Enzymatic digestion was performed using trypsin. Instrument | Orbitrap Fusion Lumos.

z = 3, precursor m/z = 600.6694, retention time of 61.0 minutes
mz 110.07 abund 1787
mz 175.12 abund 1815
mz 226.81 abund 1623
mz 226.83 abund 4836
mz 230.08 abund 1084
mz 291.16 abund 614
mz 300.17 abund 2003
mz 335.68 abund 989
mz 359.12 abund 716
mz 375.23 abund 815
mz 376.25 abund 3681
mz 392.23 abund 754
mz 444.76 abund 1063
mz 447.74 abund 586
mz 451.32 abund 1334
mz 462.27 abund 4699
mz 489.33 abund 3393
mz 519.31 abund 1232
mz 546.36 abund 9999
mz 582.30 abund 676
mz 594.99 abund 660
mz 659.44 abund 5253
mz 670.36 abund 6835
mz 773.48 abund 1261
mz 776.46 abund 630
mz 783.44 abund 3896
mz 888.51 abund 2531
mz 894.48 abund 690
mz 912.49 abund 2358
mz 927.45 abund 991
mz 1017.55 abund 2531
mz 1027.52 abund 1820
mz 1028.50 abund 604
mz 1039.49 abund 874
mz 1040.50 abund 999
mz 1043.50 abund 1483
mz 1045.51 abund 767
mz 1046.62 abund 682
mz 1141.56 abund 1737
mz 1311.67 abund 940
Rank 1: (tmtpro)-ALGLNDELAHSSIR (near certain, 99%)
PTMs: a TMTpro tag on the N-terminus
Chemical formula: C71[13C]7H131N21[15N]2O25
Calculated mass: 1798.9862 Da
Matched intensity: 79%
Observed mass: 1798.986 Da
Residues the ladder does not order: S12-I13
Interpreted peaks: y1 (175.12) | y3 (375.23) | y4 (462.27) | y5²⁺ (300.17) | y6 (670.36) | y6²⁺ (335.68) | y7 (783.44) | y7²⁺ (392.23) | y8 (912.49) | y9 (1027.52) | y10 (1141.56) | y12 (1311.67) | b1 (376.25) | b2 (489.33) | b3 (546.36) | b4 (659.44) | b5 (773.48) | b6 (888.51) | b7 (1017.55) | y5-NH3 (582.30) | y5-H2O²⁺ (291.16) | y8-H2O (894.48) | y8-H2O²⁺ (447.74) | parent-NH3³⁺ (594.99) | int ND (230.08) | int NDE (359.12) | imm H (110.07)